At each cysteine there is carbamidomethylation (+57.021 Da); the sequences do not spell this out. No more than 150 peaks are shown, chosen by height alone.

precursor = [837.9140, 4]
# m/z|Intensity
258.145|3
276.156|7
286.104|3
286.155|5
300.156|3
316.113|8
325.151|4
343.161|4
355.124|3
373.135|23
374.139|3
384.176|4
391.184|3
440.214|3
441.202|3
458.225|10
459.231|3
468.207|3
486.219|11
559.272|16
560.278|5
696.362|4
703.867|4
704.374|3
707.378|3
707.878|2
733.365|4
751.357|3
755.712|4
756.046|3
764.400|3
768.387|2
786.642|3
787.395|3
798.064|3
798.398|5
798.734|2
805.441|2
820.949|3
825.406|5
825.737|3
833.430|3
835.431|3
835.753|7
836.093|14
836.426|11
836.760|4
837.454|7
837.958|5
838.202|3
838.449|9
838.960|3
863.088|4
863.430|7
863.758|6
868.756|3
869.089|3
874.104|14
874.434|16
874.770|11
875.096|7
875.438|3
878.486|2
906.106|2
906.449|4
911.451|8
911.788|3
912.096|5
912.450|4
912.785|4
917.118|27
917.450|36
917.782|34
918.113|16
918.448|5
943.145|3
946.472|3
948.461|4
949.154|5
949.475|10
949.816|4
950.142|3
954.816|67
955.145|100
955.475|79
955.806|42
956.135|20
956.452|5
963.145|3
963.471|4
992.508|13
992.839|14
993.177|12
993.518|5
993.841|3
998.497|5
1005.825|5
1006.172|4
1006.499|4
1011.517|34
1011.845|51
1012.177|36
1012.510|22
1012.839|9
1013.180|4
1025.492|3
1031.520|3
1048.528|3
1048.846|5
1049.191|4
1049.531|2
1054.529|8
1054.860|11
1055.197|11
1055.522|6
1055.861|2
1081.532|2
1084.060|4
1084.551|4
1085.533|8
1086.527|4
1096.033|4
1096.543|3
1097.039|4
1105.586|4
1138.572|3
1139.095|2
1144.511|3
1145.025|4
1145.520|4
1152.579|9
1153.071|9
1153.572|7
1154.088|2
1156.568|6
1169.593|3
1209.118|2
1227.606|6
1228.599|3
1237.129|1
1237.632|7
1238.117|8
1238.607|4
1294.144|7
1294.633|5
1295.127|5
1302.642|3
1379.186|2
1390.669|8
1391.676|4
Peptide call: DAEGILEDLQSYRGAGHEIREAIQHPADEK picked at isotope +1, probable, 90%
Formula: C142H223N43O51
Share of listed intensity explained: 65%
Bond coverage: 13 of 29
Source protein: CYFIP-related Rac1 interactor B (CYRIB, Q9NUQ9)
Protein positions: 45-74
Fragment annotation: y2-H2O (258.15) | y2 (276.16) | int(EGI) (300.16) | b3 (316.11) | b4-H2O (355.12) | b4 (373.14) | b4 isotope (374.14) | y3 (391.18) | a5 (458.23) | a5 isotope (459.23) | b5-H2O (468.21) | b5 (486.22) | y5 (559.27) | y5 isotope (560.28) | y12++ (703.87) | y12++ isotope (704.37) | y13++ (768.39) | y21+++ (798.06) | y21+++ isotope (798.40) | y21+++ 2nd isotope (798.73) | y22+++ (835.75) | y22+++ isotope (836.09) | y22+++ 2nd isotope (836.43) | y22+++ 3rd isotope (836.76) | y23+++ (874.10) | y23+++ isotope (874.43) | y23+++ 2nd isotope (874.77) | y24+++ (917.12) | y24+++ isotope (917.45) | y24+++ 2nd isotope (917.78) | y24+++ 3rd isotope (918.11) | y25+++ (954.82) | y25+++ isotope (955.15) | y25+++ 2nd isotope (955.48) | y25+++ 3rd isotope (955.81) | b9 (956.45) | y26+++ (992.51) | y26+++ isotope (992.84) | y26+++ 2nd isotope (993.18) | y26+++ 3rd isotope (993.52) | y18-H2O++ (998.50) | y27+++ (1011.52) | y27+++ isotope (1011.85) | y27+++ 2nd isotope (1012.18) | y27+++ 3rd isotope (1012.51) | y28+++ (1054.53) | y28+++ isotope (1054.86) | y28+++ 2nd isotope (1055.20) | y28+++ 3rd isotope (1055.52)

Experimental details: The material is from Homo sapiens. Proteins were subjected to digestion with trypsin. Peptide fragmentation: HCD.